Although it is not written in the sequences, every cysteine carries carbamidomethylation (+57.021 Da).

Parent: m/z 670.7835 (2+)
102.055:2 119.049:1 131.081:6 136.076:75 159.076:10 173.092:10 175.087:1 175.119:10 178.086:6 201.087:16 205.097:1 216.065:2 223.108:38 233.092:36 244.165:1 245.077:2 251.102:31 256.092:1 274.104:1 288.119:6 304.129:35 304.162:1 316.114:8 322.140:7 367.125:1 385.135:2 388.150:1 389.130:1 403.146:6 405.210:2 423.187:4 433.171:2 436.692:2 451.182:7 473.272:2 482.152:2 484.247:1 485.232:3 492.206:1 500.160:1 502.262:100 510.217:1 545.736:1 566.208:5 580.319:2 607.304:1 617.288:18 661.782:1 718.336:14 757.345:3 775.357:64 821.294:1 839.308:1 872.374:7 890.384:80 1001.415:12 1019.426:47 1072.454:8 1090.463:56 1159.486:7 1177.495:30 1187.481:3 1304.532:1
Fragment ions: 175.119 is y1, 304.162 is y2, 405.210 is y3, 502.262 is y4, 617.288 is y5, 718.336 is y6, 775.357 is y7, 890.384 is y8, 1019.426 is y9, 510.217 is y9^2, 1090.463 is y10, 545.736 is y10^2, 1177.495 is y11, 251.102 is b2, 322.140 is b3, 451.182 is b4, 566.208 is b5, 839.308 is b8, 484.247 is y4-H2O, 485.232 is y4-NH3, 757.345 is y7-H2O, 872.374 is y8-H2O, 436.692 is y8-H2O^2, 1001.415 is y9-H2O, 1072.454 is y10-H2O, 1159.486 is y11-H2O, 233.092 is b2-H2O, 304.129 is b3-H2O, 433.171 is b4-H2O, 821.294 is b8-H2O, 223.108 is a2, 423.187 is a4, 661.782 is parent-H2O^2, 131.081 is internal SA-CO, 159.076 is internal SA, 173.092 is internal AE-CO, 201.087 is internal AE, 245.077 is internal ED, 256.092 is internal DGT-H2O, 274.104 is internal DGT, 288.119 is internal SAE, 316.114 is internal AED, 389.130 is internal DGTD, 403.146 is internal SAED, 102.055 is imm E, 136.076 is imm Y
Peptide call: YSAEDGTDPTER [very strong, 99%]
PTMs: none | Chemical formula: C54H81N15O25 | Mass error: -0.3 ppm | Explained intensity: 96% | Bonds covered: 11 of 11 | From protein: Nuclear cap-binding protein subunit 1 (LOC107827611, A0A1S4D9Z6) | Location: 487-498 | Observed mass: 1339.552 Da

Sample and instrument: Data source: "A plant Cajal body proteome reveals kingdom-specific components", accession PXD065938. This one is from Nicotiana benthamiana. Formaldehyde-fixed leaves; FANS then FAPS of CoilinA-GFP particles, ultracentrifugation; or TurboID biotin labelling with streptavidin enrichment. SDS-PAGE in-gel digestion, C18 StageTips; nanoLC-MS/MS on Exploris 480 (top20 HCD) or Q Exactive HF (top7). Conditions of this sample: material: leaf nuclear fractions and isolated Cajal bodies; extract: fluorescence-activated sorted nuclei and particles, crosslink reversed; method: label-free, Orbitrap Exploris 480, top20 HCD; pooled peak list. The peptides come from proteins digested with trypsin. Fragment peaks have been charge-reduced to 1+ wherever their charge could be determined.